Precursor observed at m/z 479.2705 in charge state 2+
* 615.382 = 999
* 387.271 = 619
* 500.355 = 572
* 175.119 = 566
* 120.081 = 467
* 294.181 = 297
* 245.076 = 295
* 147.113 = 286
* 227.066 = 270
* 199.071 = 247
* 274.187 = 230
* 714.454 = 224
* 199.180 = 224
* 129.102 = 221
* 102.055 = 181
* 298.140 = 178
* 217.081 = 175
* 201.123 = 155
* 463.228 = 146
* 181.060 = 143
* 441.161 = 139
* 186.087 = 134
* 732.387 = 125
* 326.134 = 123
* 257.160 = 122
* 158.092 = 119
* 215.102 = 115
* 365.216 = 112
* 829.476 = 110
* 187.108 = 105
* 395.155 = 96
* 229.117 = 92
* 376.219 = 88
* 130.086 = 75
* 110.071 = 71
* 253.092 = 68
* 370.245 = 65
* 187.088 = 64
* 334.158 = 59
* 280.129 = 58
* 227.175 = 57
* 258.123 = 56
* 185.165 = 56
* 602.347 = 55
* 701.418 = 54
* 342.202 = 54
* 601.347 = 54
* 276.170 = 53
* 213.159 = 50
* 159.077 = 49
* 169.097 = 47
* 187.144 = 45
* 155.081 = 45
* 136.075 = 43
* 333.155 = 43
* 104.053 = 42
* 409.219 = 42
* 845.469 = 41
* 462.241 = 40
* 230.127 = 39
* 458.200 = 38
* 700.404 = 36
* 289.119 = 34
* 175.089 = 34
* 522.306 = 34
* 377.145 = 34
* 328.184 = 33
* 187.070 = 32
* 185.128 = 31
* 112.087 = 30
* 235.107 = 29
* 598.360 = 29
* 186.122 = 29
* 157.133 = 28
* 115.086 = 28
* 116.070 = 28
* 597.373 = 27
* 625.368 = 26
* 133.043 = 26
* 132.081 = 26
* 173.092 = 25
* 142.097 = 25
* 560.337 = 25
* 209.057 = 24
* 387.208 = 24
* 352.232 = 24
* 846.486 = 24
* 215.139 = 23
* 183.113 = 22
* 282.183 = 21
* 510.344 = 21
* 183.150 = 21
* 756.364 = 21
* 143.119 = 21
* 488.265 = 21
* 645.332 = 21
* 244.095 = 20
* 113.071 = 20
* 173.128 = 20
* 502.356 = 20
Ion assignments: R-NH3 immonium 112.087, y1-NH3 158.092, y1 175.119, b3 244.095, y2-NH3 257.160, y2 274.187, VDL internal 328.184, DLL internal 342.202, y3-NH3 370.245, y3 387.271, y4 500.355, y5-H2O 597.373, y5-NH3 598.360, y5 615.382, y6 714.454, y7 829.476
What it could be: {"AGDVDLLVR": "99%"}
PTMs: none
Molecular formula: C41H72N12O14
Theoretical neutral mass: 956.5291 Da
Explained intensity: 37%
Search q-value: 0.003
Measured neutral mass: 956.526 Da

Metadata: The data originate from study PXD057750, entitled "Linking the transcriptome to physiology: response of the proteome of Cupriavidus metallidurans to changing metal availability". The sample is from Cupriavidus metallidurans CH34. The protease here was trypsin. For these measurements the instrument was Orbitrap Exploris 480 and fragmentation was done by HCD.